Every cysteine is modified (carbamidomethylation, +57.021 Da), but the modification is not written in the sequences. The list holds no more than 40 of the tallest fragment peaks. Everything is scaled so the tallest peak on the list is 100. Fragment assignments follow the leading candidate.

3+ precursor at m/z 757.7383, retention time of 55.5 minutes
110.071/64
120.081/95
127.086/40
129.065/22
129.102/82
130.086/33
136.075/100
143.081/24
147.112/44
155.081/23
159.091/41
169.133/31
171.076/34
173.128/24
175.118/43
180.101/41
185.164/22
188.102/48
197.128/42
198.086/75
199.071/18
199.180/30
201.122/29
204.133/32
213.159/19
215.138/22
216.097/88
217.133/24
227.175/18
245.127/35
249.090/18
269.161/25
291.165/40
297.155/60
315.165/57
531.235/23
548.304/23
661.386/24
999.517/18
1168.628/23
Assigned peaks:
m/z 147.112: y1 +K
m/z 204.133: y2 +G
m/z 291.165: y3 +S
m/z 548.304: y6 +SGL
m/z 661.386: y7 +L
m/z 1168.628: y12
m/z 216.097: b2 +NT
m/z 315.165: b3 +V
m/z 129.102: y1-H2O
m/z 130.086: y1-NH3
m/z 198.086: b2-H2O
m/z 199.071: b2-NH3
m/z 297.155: b3-H2O
m/z 188.102: a2
m/z 129.065: int. GA
m/z 173.128: int. TV-CO
m/z 185.164: int. VI-CO
m/z 199.180: int. II-CO
m/z 201.122: int. TV
m/z 213.159: int. VI
m/z 227.175: int. II
m/z 249.090: int. M[Oxidation]T
m/z 110.071: imm(H)
Sequences that fit:
1. NTVIIM[Oxidation]TSNLGAEHLLSGLSGK (confidence 0.90)
Modifications: oxidation on M6 | Calculated monoisotopic mass: 2270.1940 Da | Error: -0.4 ppm | Bonds covered: 8 of 21 | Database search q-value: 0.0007 | Neutral mass: 2270.193 Da | Stretches of unproven order: N1-T2, I4-L10, G11-L15, S17-L19

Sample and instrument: Digested with trypsin. Precursors were fragmented using HCD.